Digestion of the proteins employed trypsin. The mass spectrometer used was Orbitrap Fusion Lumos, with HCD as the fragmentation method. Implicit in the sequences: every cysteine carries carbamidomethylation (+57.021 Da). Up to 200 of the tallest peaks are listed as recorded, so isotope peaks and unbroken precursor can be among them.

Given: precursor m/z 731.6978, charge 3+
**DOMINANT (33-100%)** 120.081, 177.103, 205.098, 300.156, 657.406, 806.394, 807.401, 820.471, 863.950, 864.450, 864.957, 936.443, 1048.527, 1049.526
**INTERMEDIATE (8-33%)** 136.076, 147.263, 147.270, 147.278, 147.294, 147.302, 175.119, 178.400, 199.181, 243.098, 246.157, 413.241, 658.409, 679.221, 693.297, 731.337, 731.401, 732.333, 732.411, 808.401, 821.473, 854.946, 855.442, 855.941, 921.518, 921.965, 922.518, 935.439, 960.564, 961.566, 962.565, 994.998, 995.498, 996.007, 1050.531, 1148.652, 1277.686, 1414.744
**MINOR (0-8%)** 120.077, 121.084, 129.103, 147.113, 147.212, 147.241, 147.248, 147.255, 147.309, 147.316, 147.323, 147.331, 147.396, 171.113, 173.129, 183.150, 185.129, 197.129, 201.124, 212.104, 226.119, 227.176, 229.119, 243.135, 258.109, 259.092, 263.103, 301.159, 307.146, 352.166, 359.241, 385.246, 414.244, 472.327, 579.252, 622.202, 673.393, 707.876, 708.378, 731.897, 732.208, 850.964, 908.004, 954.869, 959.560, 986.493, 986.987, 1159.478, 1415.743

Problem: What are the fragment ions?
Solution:
| m/z | ion |
|---|---|
| 120.081 | immonium F |
| 121.084 | immonium F 13C |
| 136.076 | immonium Y |
| 175.119 | y1 |
| 177.103 | a2 |
| 185.129 | int(LA) |
| 199.181 | int(LL-CO) |
| 205.098 | b2 |
| 212.104 | int(PN) |
| 227.176 | int(LL) |
| 246.157 | y2 |
| 263.103 | int(FD) |
| 352.166 | b3 |
| 359.241 | y3 |
| 472.327 | y4 |
| 579.252 | int(PNTHE) |
| 657.406 | y6 |
| 658.409 | y6 13C |
| 693.297 | int(PNTHEN) |
| 707.876 | y12++ |
| 708.378 | y12++ 13C |
| 820.471 | y7 |
| 821.473 | y7 13C |
| 854.946 | y15-H2O++ |
| 855.442 | y15-H2O++ 13C |
| 855.941 | y15-H2O++ 13C2 |
| 863.950 | y15++ |
| 864.450 | y15++ 13C |
| 864.957 | y15++ 13C2 |
| 921.518 | y8 |
| 922.518 | y8 13C |
| 986.493 | y17-NH3++ |
| 986.987 | y17-NH3++ 13C |
| 994.998 | y17++ |
| 995.498 | y17++ 13C |
| 996.007 | y17++ 13C2 |
| 1148.652 | y10 |
| 1159.478 | b10 |
| 1277.686 | y11 |
| 1414.744 | y12 |
| 1415.743 | y12 13C |

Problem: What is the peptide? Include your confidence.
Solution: GFFDPNTHENLTYGQLLAR, 99%
Probably mixed in: ADLLLEPFSHYR, charge 2, m/z 730.88; its peaks: b3 300.156, b4 413.241, y6 806.394, y7 935.439, y8 1048.527